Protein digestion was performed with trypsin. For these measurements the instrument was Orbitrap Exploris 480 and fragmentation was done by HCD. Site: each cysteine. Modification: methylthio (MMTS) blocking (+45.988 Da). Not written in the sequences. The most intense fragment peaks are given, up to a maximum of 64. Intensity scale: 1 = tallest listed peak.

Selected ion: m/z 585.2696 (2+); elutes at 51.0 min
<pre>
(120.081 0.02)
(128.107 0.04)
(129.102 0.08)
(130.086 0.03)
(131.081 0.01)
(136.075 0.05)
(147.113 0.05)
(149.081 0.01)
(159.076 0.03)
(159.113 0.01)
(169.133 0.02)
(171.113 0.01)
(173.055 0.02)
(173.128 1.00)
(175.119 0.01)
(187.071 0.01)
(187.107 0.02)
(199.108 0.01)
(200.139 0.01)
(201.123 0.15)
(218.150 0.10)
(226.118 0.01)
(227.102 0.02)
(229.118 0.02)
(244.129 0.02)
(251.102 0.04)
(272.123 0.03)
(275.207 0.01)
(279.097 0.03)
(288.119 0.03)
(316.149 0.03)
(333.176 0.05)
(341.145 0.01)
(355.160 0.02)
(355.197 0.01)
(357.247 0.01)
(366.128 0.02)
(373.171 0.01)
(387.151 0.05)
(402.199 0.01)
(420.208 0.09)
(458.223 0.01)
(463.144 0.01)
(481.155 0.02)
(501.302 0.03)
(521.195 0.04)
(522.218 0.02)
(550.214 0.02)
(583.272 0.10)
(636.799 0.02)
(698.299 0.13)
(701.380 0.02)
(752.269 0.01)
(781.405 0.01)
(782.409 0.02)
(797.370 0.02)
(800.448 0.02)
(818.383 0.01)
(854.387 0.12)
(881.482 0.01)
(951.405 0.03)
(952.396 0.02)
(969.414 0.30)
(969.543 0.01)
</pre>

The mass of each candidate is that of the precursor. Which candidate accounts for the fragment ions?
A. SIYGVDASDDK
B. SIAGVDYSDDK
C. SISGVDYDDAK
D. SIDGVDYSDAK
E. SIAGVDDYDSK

The answer is D.

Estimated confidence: 99%
Peak annotations: y1-18 129.102 | y1-17 130.086 | Imm-Y 136.075 | y1 147.113 | int DA-28 159.076 | int DG 173.055 | a2 173.128 | int DA 187.071 | y2-18 200.139 | b2 201.123 | y2 218.150 | int ID 229.118 | int YS 251.102 | int DGV 272.123 | int DY 279.097 | b3 316.149 | y3 333.176 | b4-18 355.160 | int DYS 366.128 | b4 373.171 | int DGVD 387.151 | y4-18 402.199 | y4 420.208 | int DYSD 481.155 | y5 583.272 | y6 698.299 | y7 797.370 | y8 854.387 | y9-18 951.405 | b9 952.396 | y9 969.414